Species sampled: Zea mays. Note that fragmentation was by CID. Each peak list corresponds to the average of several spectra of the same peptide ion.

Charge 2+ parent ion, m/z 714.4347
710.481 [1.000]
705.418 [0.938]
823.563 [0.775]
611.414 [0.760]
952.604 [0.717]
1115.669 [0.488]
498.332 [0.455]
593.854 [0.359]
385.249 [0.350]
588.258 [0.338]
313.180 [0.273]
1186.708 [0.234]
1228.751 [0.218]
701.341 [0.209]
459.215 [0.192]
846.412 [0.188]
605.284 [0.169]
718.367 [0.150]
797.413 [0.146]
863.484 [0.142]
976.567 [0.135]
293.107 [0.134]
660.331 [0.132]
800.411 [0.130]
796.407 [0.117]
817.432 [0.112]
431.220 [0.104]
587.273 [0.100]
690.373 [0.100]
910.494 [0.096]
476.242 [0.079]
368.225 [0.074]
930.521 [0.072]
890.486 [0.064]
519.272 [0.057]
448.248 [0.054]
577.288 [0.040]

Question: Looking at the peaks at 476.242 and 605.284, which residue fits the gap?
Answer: Observed 129.042, residue mass 129.043, matched to glutamate (E).

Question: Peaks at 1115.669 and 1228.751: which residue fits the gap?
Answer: For a gap of 113.082, the match is leucine or isoleucine (L/I), with residue mass 113.084.

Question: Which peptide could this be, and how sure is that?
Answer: QALYELVILPLR
Confidence: 99%

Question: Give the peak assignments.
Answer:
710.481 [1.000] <y6>
705.418 [0.938] <parent-H2O++>
823.563 [0.775] <y7>
611.414 [0.760] <y5>
952.604 [0.717] <y8>
1115.669 [0.488] <y9>
498.332 [0.455] <y4>
593.854 [0.359] <unknown>
385.249 [0.350] <y3>
588.258 [0.338] <b5-NH3>
313.180 [0.273] <b3>
1186.708 [0.234] <unknown>
1228.751 [0.218] <y10>
701.341 [0.209] <b6-NH3>
459.215 [0.192] <b4-NH3>
846.412 [0.188] <unknown>
605.284 [0.169] <b5>
718.367 [0.150] <b6>
797.413 [0.146] <unknown>
863.484 [0.142] <unknown>
976.567 [0.135] <unknown>
293.107 [0.134] <int. YE>
660.331 [0.132] <unknown>
800.411 [0.130] <b7-NH3>
796.407 [0.117] <unknown>
817.432 [0.112] <b7>
431.220 [0.104] <unknown>
587.273 [0.100] <b5-H2O>
690.373 [0.100] <a6>
910.494 [0.096] <unknown>
476.242 [0.079] <b4>
368.225 [0.074] <y3-NH3>
930.521 [0.072] <b8>
890.486 [0.064] <unknown>
519.272 [0.057] <int. LYEL>
448.248 [0.054] <a4>
577.288 [0.040] <a5>

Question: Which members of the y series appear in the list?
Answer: y3, y4, y5, y6, y7, y8, y9 and y10.